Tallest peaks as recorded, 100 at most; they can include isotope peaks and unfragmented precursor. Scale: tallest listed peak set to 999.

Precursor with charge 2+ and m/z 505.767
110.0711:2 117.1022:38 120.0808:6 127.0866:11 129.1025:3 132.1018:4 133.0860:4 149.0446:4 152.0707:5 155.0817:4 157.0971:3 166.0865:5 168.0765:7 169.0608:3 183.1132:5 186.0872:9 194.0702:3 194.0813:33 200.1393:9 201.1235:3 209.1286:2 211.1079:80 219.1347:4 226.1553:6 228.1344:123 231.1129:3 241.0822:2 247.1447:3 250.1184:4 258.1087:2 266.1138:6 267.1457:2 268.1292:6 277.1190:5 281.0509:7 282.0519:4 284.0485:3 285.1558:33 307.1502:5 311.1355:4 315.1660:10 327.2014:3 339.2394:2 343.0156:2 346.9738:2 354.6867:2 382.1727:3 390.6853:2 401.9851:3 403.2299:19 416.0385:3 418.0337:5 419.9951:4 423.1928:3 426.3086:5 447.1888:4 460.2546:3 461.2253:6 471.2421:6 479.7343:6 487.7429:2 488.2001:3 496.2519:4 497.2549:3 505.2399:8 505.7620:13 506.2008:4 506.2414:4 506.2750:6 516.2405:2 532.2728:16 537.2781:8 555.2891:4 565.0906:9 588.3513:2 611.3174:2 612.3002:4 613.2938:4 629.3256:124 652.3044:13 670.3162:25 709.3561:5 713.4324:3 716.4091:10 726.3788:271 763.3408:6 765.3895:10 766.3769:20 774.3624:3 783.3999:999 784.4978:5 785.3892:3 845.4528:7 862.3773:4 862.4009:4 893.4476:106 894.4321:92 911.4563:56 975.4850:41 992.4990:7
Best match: VQGPPERDL
Probability: 99%
Modifications: none
Bonds covered: 7 of 8
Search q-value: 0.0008
Order taken from the database: R7-D8
Peaks accounted for: 783.3999 = y7 | 726.3788 = y6 | 629.3256 = y5 | 228.1344 = b2 | 893.4476 = y8-H2O | 894.4321 = y8-NH3 | 211.1079 = b2-NH3 | 911.4563 = y8 | 285.1558 = b3 | 766.3769 = y7-NH3 | 403.2299 = y3 | 532.2728 = y4 | 127.0866 = int GP-CO | 315.1660 = y5^2 | 765.3895 = y7-H2O | 200.1393 = a2 | 186.0872 = int QG | 268.1292 = b3-NH3 | 709.3561 = y6-NH3 | 155.0817 = int GP | 612.3002 = y5-NH3 | 132.1018 = y1 | 862.4009 = b8-NH3 | 267.1457 = b3-H2O | 354.6867 = y6-H2O^2 | 611.3174 = y5-H2O

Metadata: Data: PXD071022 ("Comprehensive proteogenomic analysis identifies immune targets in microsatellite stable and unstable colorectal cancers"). Organism: Homo sapiens. The sample: material: primary tumor tissue (colon); clinical group: mucinous adenocarcinoma; extract: HLA class I peptides (W6/32 immunoprecipitation). Undigested sample; no protease applied. Spectra were acquired on Orbitrap Ascend.